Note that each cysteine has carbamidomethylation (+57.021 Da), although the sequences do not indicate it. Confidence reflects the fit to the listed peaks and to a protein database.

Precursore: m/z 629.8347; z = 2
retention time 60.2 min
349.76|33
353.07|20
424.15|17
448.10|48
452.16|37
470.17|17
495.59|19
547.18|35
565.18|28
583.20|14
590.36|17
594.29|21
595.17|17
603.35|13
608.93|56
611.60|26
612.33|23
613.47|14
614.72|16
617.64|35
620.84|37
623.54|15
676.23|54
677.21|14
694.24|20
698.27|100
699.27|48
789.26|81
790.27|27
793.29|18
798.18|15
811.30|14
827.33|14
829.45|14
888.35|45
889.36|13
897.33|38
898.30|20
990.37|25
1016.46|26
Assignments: 448.10: y4, 547.18: y5 +V, 676.23: y6 +E, 789.26: y7 +L, 888.35: y8 +V, 1016.46: y10 +GA, 470.17: b5, 583.20: b6 +L, 811.30: b8 +EV, 353.07: b4-H2O, 452.16: b5-H2O, 694.24: b7-H2O, 793.29: b8-H2O, 565.18: y11^2 or b6-H2O, 620.84: prec-H2O^2, 677.21: y6 isotope, 790.27: y7 isotope, 889.36: y8 isotope
Sequences that fit:
  EIGAVLEVGESR	0.99
Mods: none
Molecular formula: C53H91N15O20
Monoisotopic mass: 1257.6565 Da
Precursor mass error: -1.3 ppm
Bond coverage: 6 of 11
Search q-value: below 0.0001
Species: Escherichia coli
Observed mass: 1257.655 Da
Order not fixed by the main ion series: E1-I2, G3-A4, G9-R12

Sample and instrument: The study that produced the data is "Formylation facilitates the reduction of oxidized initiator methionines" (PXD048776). Biological source: Escherichia coli. Proteins were digested with trypsin. The peptide ions were fragmented by CID. Fragment m/z values are accurate only to about 0.5.